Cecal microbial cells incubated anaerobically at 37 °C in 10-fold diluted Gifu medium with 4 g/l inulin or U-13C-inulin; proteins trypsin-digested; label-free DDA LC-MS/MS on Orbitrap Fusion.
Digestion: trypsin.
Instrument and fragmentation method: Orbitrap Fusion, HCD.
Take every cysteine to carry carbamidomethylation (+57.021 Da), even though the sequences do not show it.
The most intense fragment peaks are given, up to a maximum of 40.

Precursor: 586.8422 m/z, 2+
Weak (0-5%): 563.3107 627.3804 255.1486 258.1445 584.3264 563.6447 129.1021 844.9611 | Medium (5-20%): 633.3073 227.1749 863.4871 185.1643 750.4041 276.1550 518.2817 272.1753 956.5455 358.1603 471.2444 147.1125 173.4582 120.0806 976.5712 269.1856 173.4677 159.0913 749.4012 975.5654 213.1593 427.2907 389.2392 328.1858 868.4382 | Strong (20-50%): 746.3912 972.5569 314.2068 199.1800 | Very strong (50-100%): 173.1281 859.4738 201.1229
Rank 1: SLILLDEIEK
Assignment confidence: high
Other candidates: none in contention
Formula: C53H93N11O18; Calculated mass: 1171.6700 Da; Precursor mass error: -0.1 ppm; Intensity explained: 76%; Bond coverage: 8 of 9
Peaks accounted for: {"a2": 173.1281, "y7": 859.4738, "b2": 201.1229, "y6": 746.3912, "y8": 972.5569, "b3": 314.2068, "int LI-28": 199.1800, "y5": 633.3073, "int LI": 227.1749, "y2": 276.1550, "y4": 518.2817, "int LDE": 358.1603, "int LLDE": 471.2444, "y1": 147.1125, "b4": 427.2907, "y3": 389.2392, "y2-18": 258.1445, "y1-18": 129.1021}